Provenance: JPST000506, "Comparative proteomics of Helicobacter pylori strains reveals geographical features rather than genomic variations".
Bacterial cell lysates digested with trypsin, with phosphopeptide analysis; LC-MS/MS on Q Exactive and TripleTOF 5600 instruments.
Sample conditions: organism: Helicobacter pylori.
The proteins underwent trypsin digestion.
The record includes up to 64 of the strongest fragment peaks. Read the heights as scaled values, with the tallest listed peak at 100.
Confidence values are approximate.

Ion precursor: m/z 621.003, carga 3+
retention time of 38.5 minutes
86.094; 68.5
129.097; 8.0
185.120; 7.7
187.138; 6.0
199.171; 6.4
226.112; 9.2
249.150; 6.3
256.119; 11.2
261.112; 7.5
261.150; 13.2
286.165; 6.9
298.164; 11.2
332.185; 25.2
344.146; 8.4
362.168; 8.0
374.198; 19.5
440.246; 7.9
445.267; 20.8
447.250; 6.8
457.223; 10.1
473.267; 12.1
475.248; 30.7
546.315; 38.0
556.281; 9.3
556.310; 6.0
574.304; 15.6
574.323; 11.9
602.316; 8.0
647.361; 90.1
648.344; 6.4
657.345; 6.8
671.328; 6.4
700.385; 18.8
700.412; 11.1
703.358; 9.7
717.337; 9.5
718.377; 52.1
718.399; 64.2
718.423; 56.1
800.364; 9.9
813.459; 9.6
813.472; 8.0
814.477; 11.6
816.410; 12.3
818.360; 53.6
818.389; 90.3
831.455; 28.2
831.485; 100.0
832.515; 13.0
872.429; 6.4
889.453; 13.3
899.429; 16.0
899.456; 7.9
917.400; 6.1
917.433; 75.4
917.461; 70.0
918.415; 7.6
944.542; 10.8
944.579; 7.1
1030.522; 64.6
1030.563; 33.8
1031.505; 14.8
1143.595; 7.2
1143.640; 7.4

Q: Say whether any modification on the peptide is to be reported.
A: No.

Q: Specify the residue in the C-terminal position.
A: Lysine, i.e. K.

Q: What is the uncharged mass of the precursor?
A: It comes to 1859.987 Da, via (m/z − 1.00728) × 3.

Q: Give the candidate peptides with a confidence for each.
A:
- TPYLVEDVIIATTLANK, 99%

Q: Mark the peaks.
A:
- 261.150: y2
- 332.185: y3
- 445.267: y4
- 546.315: y5
- 647.361: y6
- 718.399: y7
- 831.485: y8
- 944.579: y9
- 362.168: b3
- 475.248: b4
- 574.323: b5
- 703.358: b6
- 818.389: b7
- 917.461: b8
- 1030.563: b9
- 1143.640: b10
- 700.385: y7-H2O
- 813.472: y8-H2O
- 814.477: y8-NH3
- 556.310: b5-H2O
- 800.364: b7-H2O
- 899.456: b8-H2O
- 889.453: a8
- 457.223: int LVED
- 602.316: int PYLVE
- 717.337: int PYLVED
- 86.094: immonium L/I